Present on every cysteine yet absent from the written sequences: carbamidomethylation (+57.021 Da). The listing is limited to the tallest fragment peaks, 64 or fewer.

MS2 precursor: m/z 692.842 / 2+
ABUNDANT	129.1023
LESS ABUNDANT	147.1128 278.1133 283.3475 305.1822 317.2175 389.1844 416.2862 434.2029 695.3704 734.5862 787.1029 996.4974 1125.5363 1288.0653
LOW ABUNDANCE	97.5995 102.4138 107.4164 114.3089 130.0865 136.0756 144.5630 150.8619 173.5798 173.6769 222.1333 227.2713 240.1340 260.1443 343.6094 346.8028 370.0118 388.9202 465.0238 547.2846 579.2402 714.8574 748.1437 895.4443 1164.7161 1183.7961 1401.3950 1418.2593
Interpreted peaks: 129.1023 is y1-H2O; 130.0865 is y1-NH3; 136.0756 is imm Y; 147.1128 is y1; 260.1443 is b2; 305.1822 is y3; 389.1844 is b3; 695.3704 is y6; 895.4443 is y8; 996.4974 is y9; 1125.5363 is y10
Best candidate: MKETAENYLGTK (prob. 0.99)
Calculated monoisotopic mass: 1383.6704 Da; Cleavages seen: 6 of 11; Source protein: Stress-70 protein, mitochondrial (hspa9, A0A8C4HGC6); Location: 174-185; Order taken from the database: M1-K2, A5-E6, N7-L9, G10-T11

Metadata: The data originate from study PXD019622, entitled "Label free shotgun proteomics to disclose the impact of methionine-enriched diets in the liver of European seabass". Taxon: Dicentrarchus labrax. The sample: material: liver; time: 85 days of feeding. Digested with trypsin. Spectrometer: Q Exactive.